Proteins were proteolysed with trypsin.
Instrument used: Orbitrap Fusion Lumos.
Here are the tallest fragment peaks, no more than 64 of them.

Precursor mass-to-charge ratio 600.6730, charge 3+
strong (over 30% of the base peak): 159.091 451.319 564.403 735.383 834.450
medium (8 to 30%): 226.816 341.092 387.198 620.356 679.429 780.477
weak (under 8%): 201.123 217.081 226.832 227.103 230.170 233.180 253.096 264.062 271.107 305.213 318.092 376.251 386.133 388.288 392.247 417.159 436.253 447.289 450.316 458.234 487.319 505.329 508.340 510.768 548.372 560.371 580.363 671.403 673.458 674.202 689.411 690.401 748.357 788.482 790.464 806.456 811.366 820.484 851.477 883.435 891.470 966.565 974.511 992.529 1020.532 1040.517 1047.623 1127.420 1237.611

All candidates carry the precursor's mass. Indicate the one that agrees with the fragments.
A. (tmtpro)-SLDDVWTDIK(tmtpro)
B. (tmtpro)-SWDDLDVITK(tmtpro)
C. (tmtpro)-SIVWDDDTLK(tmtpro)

The answer is A.

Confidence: near certain, 99%
What each peak is: [(159.091, "imm W"), (217.081, "int. TD"), (305.213, "whole tag"), (392.247, "b_1"), (451.319, "y_1"), (487.319, "b_2-H2O"), (505.329, "b_2"), (564.403, "y_2"), (620.356, "b_3"), (679.429, "y_3"), (735.383, "b_4"), (780.477, "y_4"), (806.456, "a_5"), (834.450, "b_5"), (966.565, "y_5"), (992.529, "a_6"), (1020.532, "b_6")]